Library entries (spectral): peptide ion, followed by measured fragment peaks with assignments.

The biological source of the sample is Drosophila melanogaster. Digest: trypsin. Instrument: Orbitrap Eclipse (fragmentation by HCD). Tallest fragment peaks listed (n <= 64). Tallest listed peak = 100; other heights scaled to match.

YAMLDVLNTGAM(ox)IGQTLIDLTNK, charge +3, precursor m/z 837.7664
198.087=5.8 (NT-H2O internal)
207.113=16.4 (a2)
212.103=5.0
215.139=5.5 (TL internal)
216.098=6.8 (NT internal)
217.137=8.2
229.118=5.0 (LD internal)
235.107=35.1 (b2)
244.128=5.1 (y2-NH3)
261.127=5.0 (M(ox)I internal)
261.156=16.4 (y2)
269.125=5.4 (GQT-H2O internal)
287.135=5.0 (GQT internal)
321.127=7.3
328.187=6.6 (LDV internal)
345.175=5.3 (y3-NH3)
360.158=9.6 (MLD internal)
362.204=30.4 (y3)
366.148=18.7 (b3)
369.225=5.9
377.150=6.3 (TGAM(ox) internal)
382.143=5.5
382.209=6.3
400.219=5.5 (IGQT internal)
431.196=5.0 (AMLD internal)
475.287=28.3 (y4)
479.232=5.0 (b4)
491.191=6.6
514.293=5.0 (y9-H2O++)
530.262=5.1
530.761=6.0
538.757=12.4
572.305=6.3 (y5-H2O)
587.251=5.4
590.314=50.8 (y5)
594.258=10.5 (b5)
604.275=5.5
610.254=5.9
648.309=5.0
693.327=15.9 (b6)
703.398=49.4 (y6)
709.322=9.7
741.414=5.0
806.411=8.8 (b7)
816.481=34.3 (y7)
822.408=6.6
899.518=5.2 (y8-H2O)
917.529=47.4 (y8)
1028.564=11.0 (y9-NH3)
1045.587=19.9 (y9)
1060.520=4.9 (b10-H2O)
1084.596=12.1 (y10-H2O)
1085.586=15.6 (y10-NH3)
1102.608=100.0 (y10)
1132.537=7.0 (b11-NH3)
1148.534=6.9
1149.552=9.3 (b11)
1165.555=10.3
1215.693=31.6 (y11)
1279.573=10.6 (b12-NH3)
1296.595=13.9 (b12)
1346.729=5.3
1363.724=4.9
1490.783=5.0 (y14)
Match probability: 98%

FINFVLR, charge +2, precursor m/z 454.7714
99.044=1.3
111.044=1.1
120.081=62.6 (imm(F))
129.102=1.6
131.070=1.1
133.086=3.2
158.092=1.5 (y1-NH3)
175.119=15.0 (y1)
183.113=1.0
185.165=1.1 (VL-CO internal)
213.160=1.5 (VL internal)
228.134=2.5 (IN internal)
233.165=60.3 (a2)
234.124=5.1 (NF-CO internal)
247.144=1.1 (FV internal)
261.160=7.6 (b2)
262.119=7.5 (NF internal)
271.177=5.5 (y2-NH3)
288.203=6.2 (y2)
307.669=1.7
322.187=1.1
344.160=1.1
361.187=7.5 (NFV internal)
370.245=2.7 (y3-NH3)
375.203=4.1 (b3)
387.271=8.2 (y3)
469.255=1.4
534.340=16.6 (y4)
583.298=1.4
630.372=1.0
631.355=11.2 (y5-NH3)
648.381=100.0 (y5)
659.350=4.7
744.439=2.3 (y6-NH3)
761.465=14.4 (y6)
772.435=2.0
Match probability: 99%

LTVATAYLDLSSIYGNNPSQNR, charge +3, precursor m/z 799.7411
159.091=32.8
159.112=9.3
173.128=10.7 (TV-CO internal)
175.119=7.4 (y1)
183.112=8.0 (TV-H2O internal)
183.149=6.0
187.108=6.5
187.144=8.1 (a2)
197.128=10.2 (b2-H2O)
201.123=9.3 (TV internal)
215.139=13.2 (b2)
231.097=5.6
270.145=5.7
289.162=10.5 (y2)
296.197=15.2 (b3-H2O)
301.157=5.6 (y5++)
343.143=8.3
385.245=6.0 (b4)
392.181=6.1 (YLD internal)
432.208=12.5
458.237=5.7
468.281=6.2 (b5-H2O)
504.250=5.6 (y4)
525.240=7.6 (y9++)
539.318=10.2 (b6-H2O)
584.279=6.1 (y5-NH3)
601.305=71.9 (y5)
685.843=17.9
694.855=5.7
695.356=7.7
702.383=8.4 (b7-H2O)
715.346=19.9 (y6)
720.389=6.7 (b7)
750.777=19.2
751.109=30.6
756.781=21.1
771.422=5.7
778.884=6.6
779.380=7.4
793.473=9.6
802.384=6.1
829.389=18.1 (y7)
835.421=6.1
840.455=8.3
869.382=15.7 (y8-NH3)
886.411=75.6 (y8)
892.483=9.9
915.466=6.7
926.499=21.2
930.493=9.3 (b9-H2O)
935.814=5.5
948.501=17.0 (b9)
969.512=6.9
998.503=11.8
1003.200=19.7
1017.523=5.7
1032.449=14.9 (y9-NH3)
1043.575=5.8 (b10-H2O)
1049.473=100.0 (y9)
1162.566=6.9 (y10)
1199.636=6.7
1249.586=14.6 (y11)
1336.621=12.6 (y12)
1445.742=6.1
Match probability: 99%